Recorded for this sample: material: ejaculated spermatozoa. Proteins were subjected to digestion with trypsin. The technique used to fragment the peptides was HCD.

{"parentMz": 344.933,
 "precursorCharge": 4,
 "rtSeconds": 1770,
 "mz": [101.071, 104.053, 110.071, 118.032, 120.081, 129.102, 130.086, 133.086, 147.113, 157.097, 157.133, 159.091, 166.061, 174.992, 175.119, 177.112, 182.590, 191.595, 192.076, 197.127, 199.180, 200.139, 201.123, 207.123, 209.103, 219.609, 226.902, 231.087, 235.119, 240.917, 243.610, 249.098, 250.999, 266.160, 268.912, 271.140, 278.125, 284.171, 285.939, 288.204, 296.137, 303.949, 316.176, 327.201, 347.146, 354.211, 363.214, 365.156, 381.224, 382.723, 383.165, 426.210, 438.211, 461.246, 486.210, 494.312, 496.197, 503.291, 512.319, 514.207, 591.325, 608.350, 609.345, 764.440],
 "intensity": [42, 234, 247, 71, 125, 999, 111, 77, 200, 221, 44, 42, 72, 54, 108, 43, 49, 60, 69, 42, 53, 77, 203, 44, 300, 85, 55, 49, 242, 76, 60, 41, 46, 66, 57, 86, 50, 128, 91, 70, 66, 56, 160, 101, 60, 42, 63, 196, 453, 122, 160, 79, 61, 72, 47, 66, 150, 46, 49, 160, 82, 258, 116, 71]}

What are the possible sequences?
AHSSMVGVNLPHK [near certain, 99%]

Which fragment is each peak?
104.053 (imm. M) | 110.071 (imm. H) | 129.102 (y1-18) | 130.086 (y1-17) | 147.113 (y1) | 157.097 (int VG) | 207.123 (int PH-28) | 209.103 (b2) | 235.119 (int PH) | 266.160 (y2-18) | 271.140 (int GVN) | 278.125 (b3-18) | 284.171 (y2) | 296.137 (b3) | 327.201 (int VNL) | 354.211 (y6^2+) | 363.214 (y3-18) | 365.156 (b4-18) | 381.224 (y3) | 382.723 (y7^2+) | 383.165 (b4) | 486.210 (a5) | 494.312 (y4) | 496.197 (b5-18) | 514.207 (b5) | 591.325 (y5-17) | 608.350 (y5) | 764.440 (y7)

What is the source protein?
Phosphoglycerate kinase 2 (PGK2, P07205), residues 172 to 184.

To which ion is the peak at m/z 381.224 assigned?
m/z 381.224: y3, the last 3 residues (PHK), charge 1+.